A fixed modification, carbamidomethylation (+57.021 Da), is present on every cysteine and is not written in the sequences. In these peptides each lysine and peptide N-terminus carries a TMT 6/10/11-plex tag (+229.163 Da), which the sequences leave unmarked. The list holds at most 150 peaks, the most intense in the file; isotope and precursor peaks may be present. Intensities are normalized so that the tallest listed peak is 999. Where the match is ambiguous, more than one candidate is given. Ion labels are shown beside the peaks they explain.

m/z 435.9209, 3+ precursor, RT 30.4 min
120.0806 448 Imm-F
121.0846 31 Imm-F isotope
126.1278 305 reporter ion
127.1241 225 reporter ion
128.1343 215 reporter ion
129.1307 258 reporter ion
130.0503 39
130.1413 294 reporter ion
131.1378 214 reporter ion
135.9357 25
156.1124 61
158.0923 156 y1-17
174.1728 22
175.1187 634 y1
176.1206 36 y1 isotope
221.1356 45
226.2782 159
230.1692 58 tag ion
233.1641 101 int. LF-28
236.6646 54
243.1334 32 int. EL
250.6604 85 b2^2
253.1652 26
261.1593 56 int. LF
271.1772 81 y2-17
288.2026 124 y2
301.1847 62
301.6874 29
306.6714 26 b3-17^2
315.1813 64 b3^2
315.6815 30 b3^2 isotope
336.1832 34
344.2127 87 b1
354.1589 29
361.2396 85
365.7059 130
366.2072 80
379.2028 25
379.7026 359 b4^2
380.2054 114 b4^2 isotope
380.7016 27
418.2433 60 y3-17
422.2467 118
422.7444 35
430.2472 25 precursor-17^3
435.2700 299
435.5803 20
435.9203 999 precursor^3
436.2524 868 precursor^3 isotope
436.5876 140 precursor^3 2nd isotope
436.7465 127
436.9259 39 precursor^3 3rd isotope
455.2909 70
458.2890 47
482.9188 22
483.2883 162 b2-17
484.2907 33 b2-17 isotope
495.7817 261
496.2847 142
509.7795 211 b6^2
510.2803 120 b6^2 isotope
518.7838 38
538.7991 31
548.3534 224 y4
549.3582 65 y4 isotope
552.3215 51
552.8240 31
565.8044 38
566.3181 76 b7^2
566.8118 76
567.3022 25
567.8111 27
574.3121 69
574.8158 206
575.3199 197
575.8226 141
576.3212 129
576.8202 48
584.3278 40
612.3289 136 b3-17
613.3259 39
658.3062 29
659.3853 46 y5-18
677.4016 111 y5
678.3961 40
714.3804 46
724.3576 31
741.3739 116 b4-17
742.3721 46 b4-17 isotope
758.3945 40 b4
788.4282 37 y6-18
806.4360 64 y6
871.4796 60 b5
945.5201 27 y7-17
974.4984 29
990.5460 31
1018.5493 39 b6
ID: NREELFLR [99%]
Chemical formula: C55[13C]4H97N16[15N]O16 | Calculated mass: 1304.7404 Da | Precursor error: +0.4 ppm | Bond coverage: 7 of 7 | Protein match: Phospholipid-transporting ATPase IG (ATP11C, Q8NB49) | Location: 460-467 | Organism: Homo sapiens

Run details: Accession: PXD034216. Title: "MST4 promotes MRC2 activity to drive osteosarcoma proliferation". Taxonomy: Homo sapiens. Recorded for this sample: strain: SaOS-2; material: osteosarcoma cells; tmt mix: MST4 overexpression and empty vector control, three replicates each. Proteolysis: trypsin. Fragmentation: HCD; instrument: Orbitrap Fusion.